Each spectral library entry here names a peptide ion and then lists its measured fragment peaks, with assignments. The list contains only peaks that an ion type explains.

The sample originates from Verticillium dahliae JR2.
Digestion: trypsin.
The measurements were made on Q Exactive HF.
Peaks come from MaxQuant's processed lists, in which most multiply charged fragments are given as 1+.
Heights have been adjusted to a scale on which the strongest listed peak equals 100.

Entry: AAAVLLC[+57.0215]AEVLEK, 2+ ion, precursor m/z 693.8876
{102.055, 2} <E immonium>
{115.087, 14} <a2>
{129.102, 17} <y1-H2O>
{130.086, 7} <y1-NH3>
{133.043, 3} <C(cam) immonium>
{143.082, 44} <b2>
{143.118, 21} <int AV-CO>
{147.113, 12} <y1>
{171.113, 10} <int AV>
{185.165, 8} <int VL-CO>
{199.181, 8} <int LL-CO>
{201.087, 1} <int AE>
{213.160, 11} <int VL>
{214.119, 100} <b3>
{227.176, 4} <int LL>
{232.074, 4} <int C[+57.0215]A>
{242.150, 11} <int AAV>
{258.145, 8} <y2-H2O>
{274.122, 5} <int LC[+57.0215]>
{276.155, 10} <y2>
{284.197, 10} <int AVL>
{285.192, 42} <a4>
{300.156, 4} <int AEV>
{313.187, 39} <b4>
{355.234, 12} <int AAVL>
{361.118, 16} <int C[+57.0215]AE>
{387.206, 3} <int LLC[+57.0215]>
{389.239, 20} <y3>
{397.283, 2} <int AVLL>
{398.277, 9} <a5>
{413.238, 3} <int AEVL>
{426.271, 16} <b5>
{458.242, 1} <int LLC[+57.0215]A>
{460.186, 11} <int C[+57.0215]AEV>
{474.201, 10} <int LC[+57.0215]AE>
{488.309, 16} <y4>
{539.355, 2} <b6>
{617.353, 9} <y5>
{688.389, 15} <y6>
{848.419, 43} <y7>
{961.501, 48} <y8>
{1074.588, 42} <y9>
{1173.648, 5} <y10>
{1244.682, 1} <y11>
Estimated confidence: confident, 99%

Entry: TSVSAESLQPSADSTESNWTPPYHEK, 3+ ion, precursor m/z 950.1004
{199.071, 2} <int ES-H2O>
{201.088, 3} <int AE>
{201.123, 3} <int SL>
{217.082, 1} <int ES>
{238.119, 1} <int PSA-H2O>
{242.150, 4} <int LQ>
{256.130, 3} <int PSA>
{258.145, 3} <y2-H2O>
{270.109, 3} <int SAE-H2O>
{270.144, 18} <b3-H2O>
{276.156, 3} <y2>
{288.119, 8} <int SAE>
{329.183, 4} <int SLQ>
{357.182, 6} <b4-H2O>
{371.155, 11} <int PSAD>
{375.189, 3} <b4>
{413.215, 8} <y3>
{428.212, 4} <b5-H2O>
{458.190, 3} <int PSADS>
{495.234, 3} <int PPYH>
{529.263, 1} <y8²⁺>
{557.258, 4} <b6-H2O>
{576.277, 3} <y4>
{624.276, 3} <int PPYHE>
{644.289, 3} <b7-H2O>
{673.331, 9} <y5>
{752.374, 7} <y6-H2O>
{770.384, 100} <y6>
{871.438, 16} <y7>
{1258.585, 8} <y10>
{1387.619, 4} <y11>
{1488.658, 2} <y12>
{1575.688, 6} <y13>
{1690.724, 2} <y14>
{1927.821, 2} <y17-H2O>
{1945.854, 31} <y17>
{2056.887, 6} <y18-NH3>
Estimated confidence: confident, 99%

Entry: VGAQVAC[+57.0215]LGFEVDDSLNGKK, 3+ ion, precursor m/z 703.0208
{147.113, 17} <y1>
{157.097, 50} <b2>
{171.113, 7} <int VA>
{173.129, 28} <int SL-CO>
{177.103, 17} <int GF-CO>
{183.113, 28} <int SL-H2O>
{186.123, 11} <int GK>
{200.103, 32} <int AQ>
{200.138, 13} <a3>
{201.124, 26} <int SL>
{204.080, 4} <int AC[+57.0215]-CO>
{205.098, 13} <int GF>
{228.134, 35} <b3>
{232.075, 31} <int AC[+57.0215]>
{249.124, 8} <int FE-CO>
{257.125, 40} <int GAQ>
{277.119, 14} <int FE>
{299.171, 20} <int AQV>
{328.198, 11} <a4>
{331.143, 43} <int VAC[+57.0215]>
{332.229, 25} <y3>
{334.141, 11} <int GFE>
{339.165, 15} <b4-NH3>
{356.193, 49} <b4>
{402.181, 8} <int AC[+57.0215]LG>
{429.245, 7} <y4-NH3>
{438.235, 9} <b5-NH3>
{446.273, 28} <y4>
{455.262, 9} <b5>
{526.299, 7} <b6>
{559.356, 6} <y5>
{646.390, 44} <y6>
{686.325, 13} <b7>
{744.390, 4} <y7-NH3>
{761.415, 35} <y7>
{791.384, 9} <y14²⁺>
{839.403, 7} <b9-NH3>
{856.429, 14} <b9>
{858.431, 6} <y8-H2O>
{876.443, 80} <y8>
{958.481, 8} <y9-NH3>
{975.511, 70} <y9>
{1004.492, 4} <y19²⁺>
{1086.537, 13} <y10-H2O>
{1104.554, 44} <y10>
{1251.621, 28} <y11>
{1291.621, 13} <y12-NH3>
{1308.639, 100} <y12>
{1421.725, 15} <y13>
{1652.787, 29} <y15>
Estimated confidence: confident, 99%